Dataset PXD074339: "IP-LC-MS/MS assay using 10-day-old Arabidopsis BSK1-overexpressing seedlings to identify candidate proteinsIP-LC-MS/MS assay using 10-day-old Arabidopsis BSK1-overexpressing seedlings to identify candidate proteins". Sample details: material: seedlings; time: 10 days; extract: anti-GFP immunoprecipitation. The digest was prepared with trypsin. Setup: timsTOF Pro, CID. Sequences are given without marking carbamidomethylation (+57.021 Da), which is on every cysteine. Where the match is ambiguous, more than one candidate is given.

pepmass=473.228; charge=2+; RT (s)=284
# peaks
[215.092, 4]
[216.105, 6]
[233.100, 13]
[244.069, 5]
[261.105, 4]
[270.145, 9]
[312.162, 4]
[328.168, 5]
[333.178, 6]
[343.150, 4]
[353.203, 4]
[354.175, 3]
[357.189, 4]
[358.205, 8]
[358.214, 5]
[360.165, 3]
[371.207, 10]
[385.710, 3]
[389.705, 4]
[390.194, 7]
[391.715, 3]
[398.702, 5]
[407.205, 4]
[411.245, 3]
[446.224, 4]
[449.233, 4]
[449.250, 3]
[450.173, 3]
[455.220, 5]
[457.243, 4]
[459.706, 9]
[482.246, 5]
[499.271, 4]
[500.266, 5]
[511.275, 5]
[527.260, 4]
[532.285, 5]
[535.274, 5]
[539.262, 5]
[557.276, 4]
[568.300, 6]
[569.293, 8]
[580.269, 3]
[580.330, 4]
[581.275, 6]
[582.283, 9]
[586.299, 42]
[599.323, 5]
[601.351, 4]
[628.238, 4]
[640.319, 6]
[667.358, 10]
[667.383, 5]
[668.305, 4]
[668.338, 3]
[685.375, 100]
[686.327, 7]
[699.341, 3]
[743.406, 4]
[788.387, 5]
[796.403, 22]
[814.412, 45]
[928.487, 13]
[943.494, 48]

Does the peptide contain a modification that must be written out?
No.

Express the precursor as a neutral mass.
(m/z − 1.00728) × 2 = 944.441 Da.

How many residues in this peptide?
Residues: 8.

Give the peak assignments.
a2: 233.100
y3-18: 353.203
y3-17: 354.175
b3: 360.165
y3: 371.207
y7-18^2: 398.702
y4-17: 482.246
y4: 499.271
y5-18: 568.300
y5: 586.299
y6-18: 667.358
y6-17: 668.338
y6: 685.375
y7-18: 796.403
y7: 814.412

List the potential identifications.
1. MEVSQHSK [confident]

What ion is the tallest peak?
The ion y6 accounts for m/z 685.375: the last 6 residues (VSQHSK), charge 1+.